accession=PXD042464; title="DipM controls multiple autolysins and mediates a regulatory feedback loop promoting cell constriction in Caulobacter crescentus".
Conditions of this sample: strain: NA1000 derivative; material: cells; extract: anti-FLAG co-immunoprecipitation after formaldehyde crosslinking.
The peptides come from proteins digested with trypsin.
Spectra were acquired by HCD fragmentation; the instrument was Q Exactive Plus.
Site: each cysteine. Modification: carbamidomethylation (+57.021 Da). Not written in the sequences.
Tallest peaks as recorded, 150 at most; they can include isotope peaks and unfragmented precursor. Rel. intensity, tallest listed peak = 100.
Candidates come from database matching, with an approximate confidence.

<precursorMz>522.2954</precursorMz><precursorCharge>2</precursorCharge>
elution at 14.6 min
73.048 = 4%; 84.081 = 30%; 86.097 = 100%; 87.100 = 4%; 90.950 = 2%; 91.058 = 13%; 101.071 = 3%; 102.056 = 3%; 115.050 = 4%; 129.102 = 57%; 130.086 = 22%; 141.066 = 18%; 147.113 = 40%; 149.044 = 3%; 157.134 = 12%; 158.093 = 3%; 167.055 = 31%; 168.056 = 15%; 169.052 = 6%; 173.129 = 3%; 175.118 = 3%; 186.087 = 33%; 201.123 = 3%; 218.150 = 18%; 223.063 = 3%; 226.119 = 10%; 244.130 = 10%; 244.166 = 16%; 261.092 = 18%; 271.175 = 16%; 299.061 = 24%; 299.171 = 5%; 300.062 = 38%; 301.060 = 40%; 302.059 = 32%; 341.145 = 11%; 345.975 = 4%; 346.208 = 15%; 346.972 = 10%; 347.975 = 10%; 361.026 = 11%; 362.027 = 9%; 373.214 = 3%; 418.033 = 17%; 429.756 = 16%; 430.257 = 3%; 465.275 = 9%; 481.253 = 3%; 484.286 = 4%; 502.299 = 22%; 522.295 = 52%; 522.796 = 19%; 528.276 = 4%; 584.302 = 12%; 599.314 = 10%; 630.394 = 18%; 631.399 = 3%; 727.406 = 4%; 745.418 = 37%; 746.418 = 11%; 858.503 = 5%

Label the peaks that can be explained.
y1: 147.113
y2: 218.150
y4: 346.208
y6: 502.299
y7: 630.394
y8: 745.418
y8 2+: 373.214
y9: 858.503
y9 2+: 429.756
y10 2+: 465.275
b2: 115.050
b3: 186.087
b4: 299.171
b7: 599.314
y1-H2O: 129.102
y1-NH3: 130.086
y2-NH3: 201.123
y3-H2O: 271.175
y8-H2O: 727.406
a3: 158.093
prec 2+: 522.295
int DK: 244.130
immonium K-NH3: 84.081
immonium L/I: 86.097
immonium L/I M+1: 87.100
y9 2+ M+1: 430.257
prec 2+ M+1: 522.796
y7 M+1: 631.399
y8 M+1: 746.418

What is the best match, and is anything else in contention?
GGAIDKGVGAAK
Confidence in the match: 0.99
Also possible: n/a

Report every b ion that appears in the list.
b2, b3, b4 and b7.